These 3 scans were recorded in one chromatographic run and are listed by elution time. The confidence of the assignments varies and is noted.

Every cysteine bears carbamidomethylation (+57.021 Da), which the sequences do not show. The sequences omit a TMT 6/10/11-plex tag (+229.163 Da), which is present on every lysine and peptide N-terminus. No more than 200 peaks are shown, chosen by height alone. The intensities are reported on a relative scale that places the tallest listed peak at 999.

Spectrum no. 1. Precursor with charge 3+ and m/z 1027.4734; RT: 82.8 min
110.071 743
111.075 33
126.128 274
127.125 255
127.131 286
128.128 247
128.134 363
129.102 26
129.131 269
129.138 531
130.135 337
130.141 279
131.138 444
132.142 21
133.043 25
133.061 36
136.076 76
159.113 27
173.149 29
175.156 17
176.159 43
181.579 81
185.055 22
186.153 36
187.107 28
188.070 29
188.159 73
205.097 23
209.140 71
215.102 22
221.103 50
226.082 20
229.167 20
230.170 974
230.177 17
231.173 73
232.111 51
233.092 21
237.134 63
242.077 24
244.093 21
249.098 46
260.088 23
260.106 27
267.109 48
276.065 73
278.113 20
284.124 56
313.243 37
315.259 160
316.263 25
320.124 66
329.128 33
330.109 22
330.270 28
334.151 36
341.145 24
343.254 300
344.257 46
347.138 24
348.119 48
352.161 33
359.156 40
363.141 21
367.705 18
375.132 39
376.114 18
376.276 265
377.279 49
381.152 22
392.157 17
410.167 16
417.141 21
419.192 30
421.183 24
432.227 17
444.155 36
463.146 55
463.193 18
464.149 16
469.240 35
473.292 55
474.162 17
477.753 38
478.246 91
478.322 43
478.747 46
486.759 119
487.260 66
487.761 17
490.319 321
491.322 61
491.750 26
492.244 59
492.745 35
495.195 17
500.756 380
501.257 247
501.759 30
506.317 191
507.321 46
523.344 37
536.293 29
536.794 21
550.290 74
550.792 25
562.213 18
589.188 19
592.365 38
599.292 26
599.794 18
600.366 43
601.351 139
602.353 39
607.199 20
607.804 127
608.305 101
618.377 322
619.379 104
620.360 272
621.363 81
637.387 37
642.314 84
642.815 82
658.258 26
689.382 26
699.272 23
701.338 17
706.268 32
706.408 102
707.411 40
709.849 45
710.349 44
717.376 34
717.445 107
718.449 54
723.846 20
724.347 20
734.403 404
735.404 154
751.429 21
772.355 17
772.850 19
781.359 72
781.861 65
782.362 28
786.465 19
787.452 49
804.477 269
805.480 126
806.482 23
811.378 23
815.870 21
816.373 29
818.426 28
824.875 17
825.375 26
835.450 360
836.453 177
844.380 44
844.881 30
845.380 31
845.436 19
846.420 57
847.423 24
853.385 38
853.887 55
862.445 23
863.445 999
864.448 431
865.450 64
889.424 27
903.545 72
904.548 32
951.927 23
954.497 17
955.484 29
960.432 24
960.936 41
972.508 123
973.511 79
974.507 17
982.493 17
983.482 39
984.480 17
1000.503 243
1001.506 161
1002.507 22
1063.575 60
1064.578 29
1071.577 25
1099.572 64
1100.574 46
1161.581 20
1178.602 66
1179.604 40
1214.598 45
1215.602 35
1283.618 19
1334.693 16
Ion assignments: y1 +K at 376.276 | y2 +N at 490.319 | y3 +Q at 618.377 | y4 +V at 717.445 | y5 +S at 804.477 | y6 +V at 903.545 | y7 +C at 1063.575 | y8 +D at 1178.602 | y10 +GV at 1334.693 | b1 +L at 343.254 | b2 +Y at 506.317 | b3 +N at 620.360 | b4 +N at 734.403 | b5 +E at 863.445 | b6 +H at 1000.503 | b6++ at 500.756 | b7 +V at 1099.572 | b7++ at 550.290 | b8 +D at 1214.598 | b8++ at 607.804 | y2-NH3 at 473.292 | y3-H2O at 600.366 | y3-NH3 at 601.351 | y5-H2O at 786.465 | y5-NH3 at 787.452 | y8-NH3 at 1161.581 | b4-NH3 at 717.376 | b5-H2O at 845.436 | b5-NH3 at 846.420 | b6-H2O at 982.493 | b6-NH3 at 983.482 | b6-H2O++ at 491.750 | b6-NH3++ at 492.244 | b8-NH3++ at 599.292 | b9-H3PO4 at 1283.618 | b9-H3PO4++ at 642.314 | b10-H3PO4++ at 723.846 | b11-H3PO4++ at 781.359 | b12-H3PO4++ at 824.875 | b13-H3PO4++ at 853.385 | b15-H3PO4++ at 960.432 | a1 at 315.259 | a2 at 478.322 | a3 at 592.365 | a4 at 706.408 | a5 at 835.450 | a6 at 972.508 | a7 at 1071.577 | int VS-CO at 159.113 | int VS at 187.107 | int HV-CO at 209.140 | int VD at 215.102 | int NE-H2O at 226.082 | int CV-CO at 232.111 | int HV at 237.134 | int DSG-H2O at 242.077 | int NE at 244.093 | int EH-H2O at 249.098 | int DSG at 260.088 | int CV at 260.106 | int EH at 267.109 | int DC at 276.065 | int YN at 278.113 | int CVS-H2O at 329.128 | int CVS at 347.138 | int HVD at 352.161 | int DSGV at 359.156 | int NEH-H2O at 363.141 | int VDC at 375.132 | int NEH at 381.152 | int YNN at 392.157 | int NNEH at 495.195 | imm. H at 110.071 | imm. C(cam) at 133.043 | imm. Y at 136.076 | tag ion at 230.170 | reporter at 126.128 | reporter at 127.125 | reporter at 127.131 | reporter at 128.128 | reporter at 128.134 | reporter at 129.131 | reporter at 129.138 | reporter at 130.135 | reporter at 130.141 | reporter at 131.138 | imm. H iso1 at 111.075 | reporter iso1 at 132.142 | tag ion iso1 at 231.173 | a1 iso1 at 316.263 | b1 iso1 at 344.257 | y1 iso1 at 377.279 | y2 iso1 at 491.322 | b6-NH3++ iso1 at 492.745 | b6++ iso1 at 501.257 | b6++ iso2 at 501.759 | b2 iso1 at 507.321 | b7++ iso1 at 550.792 | b8-NH3++ iso1 at 599.794 | y3-NH3 iso1 at 602.353 | b8++ iso1 at 608.305 | y3 iso1 at 619.379 | b3 iso1 at 621.363 | b9-H3PO4++ iso1 at 642.815 | a4 iso1 at 707.411 | y4 iso1 at 718.449 | b10-H3PO4++ iso1 at 724.347 | b4 iso1 at 735.404 | b11-H3PO4++ iso1 at 781.861 | b11-H3PO4++ iso2 at 782.362 | y5 iso1 at 805.480 | y5 iso2 at 806.482 | b12-H3PO4++ iso1 at 825.375 | a5 iso1 at 836.453 | b5-NH3 iso1 at 847.423 | b13-H3PO4++ iso1 at 853.887 | b5 iso1 at 864.448 | b5 iso2 at 865.450 | y6 iso1 at 904.548 | b15-H3PO4++ iso1 at 960.936 | a6 iso1 at 973.511 | a6 iso2 at 974.507 | b6-NH3 iso1 at 984.480 | b6 iso1 at 1001.506 | b6 iso2 at 1002.507 | y7 iso1 at 1064.578 | b7 iso1 at 1100.574 | y8 iso1 at 1179.604 | b8 iso1 at 1215.602
First choice: LYNNEHVDS(ph)YDSGVDCVSVQNK 98%

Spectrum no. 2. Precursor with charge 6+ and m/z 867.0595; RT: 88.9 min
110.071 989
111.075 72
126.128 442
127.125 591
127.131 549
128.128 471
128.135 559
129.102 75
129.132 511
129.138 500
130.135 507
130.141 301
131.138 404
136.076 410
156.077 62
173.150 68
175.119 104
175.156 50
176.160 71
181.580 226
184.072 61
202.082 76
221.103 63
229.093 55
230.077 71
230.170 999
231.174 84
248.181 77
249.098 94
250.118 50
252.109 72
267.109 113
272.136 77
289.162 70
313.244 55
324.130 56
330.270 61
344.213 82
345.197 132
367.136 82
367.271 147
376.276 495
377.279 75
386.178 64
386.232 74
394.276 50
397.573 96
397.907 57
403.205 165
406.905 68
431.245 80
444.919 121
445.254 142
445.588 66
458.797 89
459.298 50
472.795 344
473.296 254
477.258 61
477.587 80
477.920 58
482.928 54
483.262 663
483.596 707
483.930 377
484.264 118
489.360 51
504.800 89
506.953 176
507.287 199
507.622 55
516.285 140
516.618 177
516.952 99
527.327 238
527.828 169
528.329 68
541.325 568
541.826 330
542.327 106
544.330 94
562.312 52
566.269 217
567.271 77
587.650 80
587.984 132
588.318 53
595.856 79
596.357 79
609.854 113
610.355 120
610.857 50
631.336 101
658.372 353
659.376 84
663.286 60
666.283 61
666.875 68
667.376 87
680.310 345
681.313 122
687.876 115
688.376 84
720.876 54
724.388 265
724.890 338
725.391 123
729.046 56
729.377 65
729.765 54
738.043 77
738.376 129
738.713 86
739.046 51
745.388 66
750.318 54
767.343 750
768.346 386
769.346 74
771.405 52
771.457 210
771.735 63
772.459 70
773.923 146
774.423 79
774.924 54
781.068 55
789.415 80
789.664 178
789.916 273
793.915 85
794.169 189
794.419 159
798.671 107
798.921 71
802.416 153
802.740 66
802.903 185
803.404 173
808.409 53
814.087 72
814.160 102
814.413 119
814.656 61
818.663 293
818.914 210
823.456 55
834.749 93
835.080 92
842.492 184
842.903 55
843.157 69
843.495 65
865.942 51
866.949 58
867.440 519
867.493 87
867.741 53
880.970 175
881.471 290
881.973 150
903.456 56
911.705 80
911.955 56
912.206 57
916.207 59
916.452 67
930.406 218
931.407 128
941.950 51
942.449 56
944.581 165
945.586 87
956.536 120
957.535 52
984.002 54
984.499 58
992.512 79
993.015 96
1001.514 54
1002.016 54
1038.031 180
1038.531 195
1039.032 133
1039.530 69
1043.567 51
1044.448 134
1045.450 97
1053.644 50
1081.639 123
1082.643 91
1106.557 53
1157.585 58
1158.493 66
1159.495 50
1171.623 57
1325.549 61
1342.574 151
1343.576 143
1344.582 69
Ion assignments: y1 +R at 175.119 | y2 +N at 289.162 | y3 +N at 403.205 | y4 +Y at 566.269 | y5 +N at 680.310 | y6 +S at 767.343 | y7 +Y at 930.406 | y8 +N at 1044.448 | y9 +N at 1158.493 | y11 +PS at 1342.574 | b1 +D at 345.197 | b4 +KIE at 944.581 | b4++ at 472.795 | b5 +H at 1081.639 | b5++ at 541.325 | b6++ +H at 609.854 | b6+++ at 406.905 | b7++ +N at 666.875 | b7+++ at 444.919 | b8++ +D at 724.388 | b8+++ at 483.262 | b9++ +V at 773.923 | b9+++ at 516.285 | b10++ +V at 823.456 | b11++ +D at 880.970 | b11+++ at 587.650 | b14++ +QGE at 1038.031 | b15++ +H at 1106.557 | b15+++ at 738.043 | y2-NH3 at 272.136 | y3-NH3 at 386.178 | y5-NH3 at 663.286 | y6-NH3 at 750.318 | y11-NH3 at 1325.549 | y14-H3PO4++ at 941.950 | a5 at 1053.644 | int SN-H2O at 184.072 | int SN at 202.082 | int NN at 229.093 | int ND at 230.077 | int EH-H2O at 249.098 | int HN at 252.109 | int EH at 267.109 | int GEH at 324.130 | int HND at 367.136 | int DK at 473.296 | imm. H at 110.071 | imm. Y at 136.076 | tag ion at 230.170 | reporter at 126.128 | reporter at 127.125 | reporter at 127.131 | reporter at 128.128 | reporter at 128.135 | reporter at 129.132 | reporter at 129.138 | reporter at 130.135 | reporter at 130.141 | reporter at 131.138 | imm. H iso1 at 111.075 | tag ion iso1 at 231.174 | b7+++ iso1 at 445.254 | b7+++ iso2 at 445.588 | b8+++ iso1 at 483.596 | b8+++ iso2 at 483.930 | b8+++ iso3 at 484.264 | b9+++ iso1 at 516.618 | b9+++ iso2 at 516.952 | b5++ iso1 at 541.826 | b5++ iso2 at 542.327 | y4 iso1 at 567.271 | b11+++ iso1 at 587.984 | b11+++ iso2 at 588.318 | b6++ iso1 at 610.355 | b6++ iso2 at 610.857 | b7++ iso1 at 667.376 | y5 iso1 at 681.313 | b8++ iso1 at 724.890 | b8++ iso2 at 725.391 | b15+++ iso1 at 738.376 | b15+++ iso2 at 738.713 | b15+++ iso3 at 739.046 | y6 iso1 at 768.346 | y6 iso2 at 769.346 | b9++ iso1 at 774.423 | b9++ iso2 at 774.924 | b11++ iso1 at 881.471 | b11++ iso2 at 881.973 | y7 iso1 at 931.407 | y14-H3PO4++ iso1 at 942.449 | b4 iso1 at 945.586 | b14++ iso1 at 1038.531 | b14++ iso2 at 1039.032 | b14++ iso3 at 1039.530 | y8 iso1 at 1045.450 | b5 iso1 at 1082.643 | y9 iso1 at 1159.495 | y11 iso1 at 1343.576 | y11 iso2 at 1344.582
First choice: DKIEHHNDVVDQGEHVQHEETS(ph)DKNS(ph)PSNNYSNYNNR 55%; or DKIEHHNDVVDQGEHVQHEET(ph)SDKNS(ph)PSNNYSNYNNR 30%; or DKIEHHNDVVDQGEHVQHEET(ph)S(ph)DKNSPSNNYSNYNNR 10%
The site of the modification is ambiguous.

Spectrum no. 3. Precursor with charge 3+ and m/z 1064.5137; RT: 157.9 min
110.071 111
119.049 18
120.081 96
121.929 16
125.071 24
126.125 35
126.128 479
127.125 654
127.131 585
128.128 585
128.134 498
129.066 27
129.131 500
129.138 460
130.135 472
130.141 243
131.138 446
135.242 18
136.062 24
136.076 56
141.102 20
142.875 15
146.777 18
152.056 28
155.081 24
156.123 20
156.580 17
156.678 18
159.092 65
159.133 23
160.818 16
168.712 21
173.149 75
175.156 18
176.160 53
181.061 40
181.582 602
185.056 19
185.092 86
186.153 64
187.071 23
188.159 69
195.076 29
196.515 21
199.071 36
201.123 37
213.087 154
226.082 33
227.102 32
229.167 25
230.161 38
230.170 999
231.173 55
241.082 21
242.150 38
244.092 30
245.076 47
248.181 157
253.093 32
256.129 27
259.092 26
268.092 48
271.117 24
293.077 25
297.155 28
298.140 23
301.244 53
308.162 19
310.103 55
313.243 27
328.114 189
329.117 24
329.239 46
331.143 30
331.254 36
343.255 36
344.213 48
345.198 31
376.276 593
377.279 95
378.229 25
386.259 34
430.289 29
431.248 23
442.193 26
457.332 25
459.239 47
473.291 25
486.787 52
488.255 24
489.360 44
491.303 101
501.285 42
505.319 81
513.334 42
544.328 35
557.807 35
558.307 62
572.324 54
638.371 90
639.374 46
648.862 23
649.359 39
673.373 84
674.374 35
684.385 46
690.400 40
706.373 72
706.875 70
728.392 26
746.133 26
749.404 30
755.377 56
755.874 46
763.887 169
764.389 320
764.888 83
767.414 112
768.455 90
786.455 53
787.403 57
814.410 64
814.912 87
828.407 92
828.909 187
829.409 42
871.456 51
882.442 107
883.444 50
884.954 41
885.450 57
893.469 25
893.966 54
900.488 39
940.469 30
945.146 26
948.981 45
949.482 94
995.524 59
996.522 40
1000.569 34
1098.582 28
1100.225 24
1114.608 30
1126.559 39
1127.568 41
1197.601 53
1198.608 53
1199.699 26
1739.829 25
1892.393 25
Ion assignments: y1 +K at 376.276 | y2 +D at 491.303 | y3 +F at 638.371 | y4 +E at 767.414 | y5 +D at 882.442 | y6 +I at 995.524 | y7 +M at 1126.559 | y8 +A at 1197.601 | b1 +V at 329.239 | b7 at 1000.569 | b8 +N at 1114.608 | b8++ at 557.807 | y2-H2O at 473.291 | y4-H2O at 749.404 | b4-NH3 at 684.385 | b10-H3PO4++ at 648.862 | b11-H3PO4++ at 706.373 | b12-H3PO4++ at 763.887 | b13-H3PO4++ at 828.407 | b14-H3PO4++ at 884.954 | b15-H3PO4++ at 948.981 | a1 at 301.244 | int QAM at 331.143 | imm. F at 120.081 | tag ion at 230.170 | reporter at 126.125 | reporter at 126.128 | reporter at 127.125 | reporter at 127.131 | reporter at 128.128 | reporter at 128.134 | reporter at 129.131 | reporter at 129.138 | reporter at 130.135 | reporter at 130.141 | reporter at 131.138 | tag ion iso1 at 231.173 | y1 iso1 at 377.279 | y3 iso1 at 639.374 | b11-H3PO4++ iso1 at 706.875 | y5 iso1 at 883.444 | b14-H3PO4++ iso1 at 885.450 | b15-H3PO4++ iso1 at 949.482 | y6 iso1 at 996.522 | y7 iso1 at 1127.568 | y8 iso1 at 1198.608
First choice: VSRELGENLS(ph)DDELQAMIDEFDK 99%

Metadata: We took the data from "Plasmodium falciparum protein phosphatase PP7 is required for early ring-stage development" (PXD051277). In terms of species, the sample is from Plasmodium falciparum 3D7. Sample details: strain: 3D7 DiCre PP7-HA:loxP; material: schizonts (saponin-lysed parasite pellet); medium: RPMI 1640 with Albumax II in human erythrocytes; extract: SMOAC phosphopeptide enrichment, basic reversed-phase fractionation; tmt channels: vehicle (DMSO) vs rapamycin-induced PP7 disruption, 5 each; fraction: fraction 4. Protein cleavage by trypsin. Instrument: Orbitrap Eclipse; fragmentation: HCD.